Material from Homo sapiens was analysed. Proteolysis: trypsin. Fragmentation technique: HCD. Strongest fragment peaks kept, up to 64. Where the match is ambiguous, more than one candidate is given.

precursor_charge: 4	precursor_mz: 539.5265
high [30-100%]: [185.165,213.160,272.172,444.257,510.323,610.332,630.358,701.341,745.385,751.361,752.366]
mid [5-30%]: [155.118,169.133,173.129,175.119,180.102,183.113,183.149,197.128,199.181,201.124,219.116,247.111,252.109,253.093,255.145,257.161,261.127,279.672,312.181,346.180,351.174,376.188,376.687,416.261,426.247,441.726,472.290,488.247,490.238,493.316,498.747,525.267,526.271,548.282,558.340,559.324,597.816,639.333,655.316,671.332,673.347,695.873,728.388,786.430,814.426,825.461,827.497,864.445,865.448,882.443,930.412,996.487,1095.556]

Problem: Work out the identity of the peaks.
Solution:
173.129,int. LS-CO
175.119,y1
183.113,int. LS-H2O
201.124,int. LS
219.116,int. M(+15.99)V-CO
247.111,int. M(+15.99)V
252.109,int. NH
253.093,int. HD
255.145,y2-NH3
261.127,int. IM(+15.99)
272.172,y2
346.180,int. M(+15.99)VV
351.174,b6²⁺
416.261,a4
426.247,b4-H2O
441.726,y8²⁺
444.257,b4
472.290,y4
490.238,y9-NH3²⁺
498.747,y9²⁺
548.282,y10²⁺
559.324,y5
597.816,y11²⁺
630.358,y6
639.333,y12-CH4SO²⁺
671.332,y12²⁺
673.347,a6
701.341,b6
745.385,y7
786.430,a7
814.426,b7
882.443,y8
996.487,y9
1095.556,y10

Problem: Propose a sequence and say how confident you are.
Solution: RLSSPC(+57.02)IM(+15.99)VVNHDASSIPR (99%)

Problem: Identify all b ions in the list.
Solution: b4, b6 and b7.